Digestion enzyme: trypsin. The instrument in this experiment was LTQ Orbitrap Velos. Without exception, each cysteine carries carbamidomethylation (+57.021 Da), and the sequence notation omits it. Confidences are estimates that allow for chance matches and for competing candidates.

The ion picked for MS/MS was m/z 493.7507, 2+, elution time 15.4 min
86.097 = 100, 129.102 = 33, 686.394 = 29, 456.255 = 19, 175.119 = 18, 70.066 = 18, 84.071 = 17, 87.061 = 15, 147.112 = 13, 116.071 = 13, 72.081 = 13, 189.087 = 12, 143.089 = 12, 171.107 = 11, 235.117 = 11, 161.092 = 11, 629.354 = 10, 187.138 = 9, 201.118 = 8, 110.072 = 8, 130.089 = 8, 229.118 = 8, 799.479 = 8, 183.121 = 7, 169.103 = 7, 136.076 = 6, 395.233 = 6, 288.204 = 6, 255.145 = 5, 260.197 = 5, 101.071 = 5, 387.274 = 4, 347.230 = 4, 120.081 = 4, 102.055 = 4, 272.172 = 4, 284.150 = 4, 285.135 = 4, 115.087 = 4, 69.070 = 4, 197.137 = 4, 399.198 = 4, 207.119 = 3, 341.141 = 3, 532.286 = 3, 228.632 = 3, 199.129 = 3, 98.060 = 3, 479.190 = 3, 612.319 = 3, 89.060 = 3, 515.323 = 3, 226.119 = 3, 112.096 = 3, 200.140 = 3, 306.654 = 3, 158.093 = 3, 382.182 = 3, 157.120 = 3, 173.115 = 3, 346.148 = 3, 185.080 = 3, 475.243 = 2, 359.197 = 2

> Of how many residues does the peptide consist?
8 residues.

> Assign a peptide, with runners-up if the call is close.
IDEPHFTK
Probability correct: 95%

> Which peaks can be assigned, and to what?
70.066: immonium P; 86.097: immonium L/I; 102.055: immonium E; 110.072: immonium H; 120.081: immonium F; 129.102: y1-H2O; 130.089: y1-NH3; 147.112: y1; 229.118: b2; 395.233: y3; 479.190: internal-DEPH; 532.286: y4; 612.319: y5-NH3

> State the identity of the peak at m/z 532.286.
The identity of the m/z 532.286 peak is y4: the last 4 residues (HFTK), charge 1+.

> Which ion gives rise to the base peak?
Peak at m/z 86.097, assigned immonium L/I: the immonium ion of leucine or isoleucine.

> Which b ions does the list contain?
b2.

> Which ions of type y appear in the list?
y1, y3 and y4.